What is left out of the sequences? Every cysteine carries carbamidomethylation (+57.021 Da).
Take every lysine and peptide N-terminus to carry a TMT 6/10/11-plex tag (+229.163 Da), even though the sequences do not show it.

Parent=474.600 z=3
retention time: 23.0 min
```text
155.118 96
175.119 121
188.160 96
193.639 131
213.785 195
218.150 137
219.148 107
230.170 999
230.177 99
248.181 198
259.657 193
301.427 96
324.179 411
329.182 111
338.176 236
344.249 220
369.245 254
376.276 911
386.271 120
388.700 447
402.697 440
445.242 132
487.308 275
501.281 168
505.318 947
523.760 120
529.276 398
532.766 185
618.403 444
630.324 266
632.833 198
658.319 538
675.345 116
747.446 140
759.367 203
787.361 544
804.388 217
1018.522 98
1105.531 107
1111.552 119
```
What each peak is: 193.639 b1 2+ | 230.170 whole tag | 338.176 b3 2+ | 376.276 y1 | 386.271 b1 | 402.697 b4 2+ | 487.308 y2-H2O | 505.318 y2 | 523.760 b6 2+ | 529.276 b2-NH3 | 618.403 y3 | 658.319 b3-NH3 | 675.345 b3 | 747.446 y4 | 787.361 b4-NH3 | 804.388 b4
Rank 1: RCEELEK (prob. 0.99)
Mods: only the fixed ones; Matched intensity: 61%; Measured neutral mass: 1420.778 Da; Order taken from the database: C2-E3

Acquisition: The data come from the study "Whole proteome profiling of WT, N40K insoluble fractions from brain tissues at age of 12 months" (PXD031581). The sample analysed here came from Mus musculus. Insoluble proteome of hippocampus from 12-month-old wild-type and N40K transgenic mice (splicing-related Alzheimer's disease model) was profiled to find protein changes in insoluble fractions. Samples were TMT-multiplexed and fractionated by basic pH reverse-phase chromatography before LC-MS/MS. Experimental condition: run type: fraction series; material: hippocampus; time: 12 months of age; extract: RIPA-insoluble fraction (8 M urea, 2% SDS); tmt mix: wild type and N40K transgenic; fraction: 28. The sample was digested using trypsin. MS2 spectra: HCD, acquired on Q Exactive HF.